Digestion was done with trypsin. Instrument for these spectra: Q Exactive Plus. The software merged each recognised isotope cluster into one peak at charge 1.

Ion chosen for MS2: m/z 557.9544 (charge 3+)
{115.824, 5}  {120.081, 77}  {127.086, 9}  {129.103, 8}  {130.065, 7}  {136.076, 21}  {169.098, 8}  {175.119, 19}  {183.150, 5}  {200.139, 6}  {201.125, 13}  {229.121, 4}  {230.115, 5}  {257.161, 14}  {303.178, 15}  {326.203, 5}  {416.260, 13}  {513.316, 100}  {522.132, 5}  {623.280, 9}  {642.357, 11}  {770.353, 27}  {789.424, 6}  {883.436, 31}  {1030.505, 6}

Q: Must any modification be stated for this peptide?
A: Negative.

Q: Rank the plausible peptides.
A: AGEHDLFLFEPLAGR
Match probability: 99%
Runners-up: -

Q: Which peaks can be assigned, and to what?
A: [(513.316, "y5"), (120.081, "imm. F"), (883.436, "b8"), (770.353, "b7"), (175.119, "y1"), (303.178, "y3"), (257.161, "y5^2+"), (416.260, "y4"), (201.125, "internal DL-CO"), (642.357, "y6"), (623.280, "b6"), (789.424, "y7"), (1030.505, "b9"), (230.115, "a3"), (229.121, "internal DL")]

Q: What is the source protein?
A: Transmembrane protein (CAZ10_25830, A0A071KWR6), residues 162 to 176; it is shared, with other genes numbering 3.

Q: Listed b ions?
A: b6, b7, b8 and b9.